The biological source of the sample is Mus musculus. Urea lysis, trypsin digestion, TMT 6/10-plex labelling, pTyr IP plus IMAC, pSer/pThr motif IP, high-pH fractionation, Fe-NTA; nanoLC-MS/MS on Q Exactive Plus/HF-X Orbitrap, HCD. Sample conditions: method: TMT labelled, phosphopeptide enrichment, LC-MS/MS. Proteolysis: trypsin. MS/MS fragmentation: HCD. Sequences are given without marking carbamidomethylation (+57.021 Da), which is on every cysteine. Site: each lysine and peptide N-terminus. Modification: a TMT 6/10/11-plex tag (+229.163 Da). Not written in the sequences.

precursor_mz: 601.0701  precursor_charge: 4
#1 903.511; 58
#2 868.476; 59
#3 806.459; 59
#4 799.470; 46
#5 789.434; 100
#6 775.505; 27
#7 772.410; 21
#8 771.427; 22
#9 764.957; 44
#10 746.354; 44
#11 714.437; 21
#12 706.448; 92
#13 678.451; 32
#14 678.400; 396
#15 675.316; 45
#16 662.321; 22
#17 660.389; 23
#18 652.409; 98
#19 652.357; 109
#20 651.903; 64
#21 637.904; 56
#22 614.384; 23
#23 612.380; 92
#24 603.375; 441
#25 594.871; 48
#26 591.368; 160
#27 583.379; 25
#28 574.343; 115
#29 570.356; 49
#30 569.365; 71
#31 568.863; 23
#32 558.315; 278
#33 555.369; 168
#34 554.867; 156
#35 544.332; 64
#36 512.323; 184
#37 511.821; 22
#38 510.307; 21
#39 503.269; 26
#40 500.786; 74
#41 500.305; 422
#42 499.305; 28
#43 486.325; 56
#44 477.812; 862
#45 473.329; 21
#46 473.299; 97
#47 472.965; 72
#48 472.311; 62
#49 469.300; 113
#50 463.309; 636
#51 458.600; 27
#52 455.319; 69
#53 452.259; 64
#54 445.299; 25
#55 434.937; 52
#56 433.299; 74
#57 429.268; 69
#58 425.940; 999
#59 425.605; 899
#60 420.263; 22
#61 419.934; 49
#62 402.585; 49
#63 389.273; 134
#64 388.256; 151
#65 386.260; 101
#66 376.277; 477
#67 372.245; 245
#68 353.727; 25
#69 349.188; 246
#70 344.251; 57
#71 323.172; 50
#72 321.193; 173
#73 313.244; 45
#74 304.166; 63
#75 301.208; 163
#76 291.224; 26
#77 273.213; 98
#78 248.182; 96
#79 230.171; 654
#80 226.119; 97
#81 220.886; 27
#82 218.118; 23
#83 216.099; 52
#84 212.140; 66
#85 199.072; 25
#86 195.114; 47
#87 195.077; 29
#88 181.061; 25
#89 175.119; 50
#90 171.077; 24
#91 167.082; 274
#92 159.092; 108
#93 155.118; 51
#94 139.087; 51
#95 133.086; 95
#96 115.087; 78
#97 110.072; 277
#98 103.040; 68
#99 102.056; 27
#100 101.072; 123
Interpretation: AAQPKS[Phospho]LS[Phospho]PPQSQSK (0.99)
Modifications: phosphorylation on S6 and phosphorylation on S8
Chemical formula: C90[13C]12H174N23[15N]3O35P2
Precursor mass error: +3.7 ppm
Bonds covered: 11 of 14
Observed mass: 2400.251 Da
Fragment annotation: y1 376.277, y2 463.309, y3 591.368, y4 678.400, y5 806.459, y6 903.511, y6++ 452.259, y7++ 500.786, b1 301.208, b2 372.245, b3 500.305, b5++ 477.812, y2-H2O 445.299, y3-NH3 574.343, y4-H2O 660.389, y5-NH3 789.434, b5-NH3++ 469.300, b6-H3PO4++ 512.323, b7-H3PO4++ 568.863, a1 273.213, a2 344.251, a3 472.311, int. PPQ 323.172, int. QPK 583.379, imm. Q 101.072, tag ion 230.171